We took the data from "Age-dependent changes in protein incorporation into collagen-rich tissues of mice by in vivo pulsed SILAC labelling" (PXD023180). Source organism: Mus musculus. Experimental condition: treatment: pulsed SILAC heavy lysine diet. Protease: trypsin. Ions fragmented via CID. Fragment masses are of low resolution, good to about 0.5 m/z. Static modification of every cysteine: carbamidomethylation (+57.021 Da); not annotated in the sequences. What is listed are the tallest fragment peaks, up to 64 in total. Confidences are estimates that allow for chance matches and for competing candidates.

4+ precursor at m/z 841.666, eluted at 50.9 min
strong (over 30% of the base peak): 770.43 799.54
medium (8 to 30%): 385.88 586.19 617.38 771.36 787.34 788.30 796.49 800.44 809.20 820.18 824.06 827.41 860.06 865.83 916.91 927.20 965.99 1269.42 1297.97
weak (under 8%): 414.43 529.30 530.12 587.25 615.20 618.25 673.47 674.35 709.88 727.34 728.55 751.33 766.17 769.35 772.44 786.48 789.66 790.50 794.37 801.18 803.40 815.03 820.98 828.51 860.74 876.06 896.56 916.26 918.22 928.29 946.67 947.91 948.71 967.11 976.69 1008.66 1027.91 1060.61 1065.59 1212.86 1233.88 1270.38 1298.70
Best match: GLP(+15.99)GEFGLP(+15.99)GP(+15.99)AGPRGERGTP(+15.99)GESGAAGPSGPIGSR
Chance of being right: 0.20
Also possible: GLP(+15.99)GEFGLP(+15.99)GPAGP(+15.99)RGERGTP(+15.99)GESGAAGPSGPIGSR (prob. 0.20)
These differ only in where the modification sits.
Neutral mass: 3362.635 Da
Ion assignments (top candidate): 385.88 (y8(2+)), 529.30 (y5), 530.12 (y5 isotope), 586.19 (y6), 587.25 (y6 isotope), 617.38 (b6), 618.25 (b6 isotope), 673.47 (y7), 769.35 (b8-H2O), 770.43 (y8), 771.36 (y8 isotope), 787.34 (b8), 788.30 (b8 isotope), 799.54 (b25(3+)), 827.41 (y9), 828.51 (y9 isotope), 865.83 (b28(3+)), 916.91 (b19-H2O(2+) or y30(3+)), 927.20 (b30(3+)), 976.69 (b20(2+)), 1269.42 (b27(2+)), 1297.97 (b28(2+))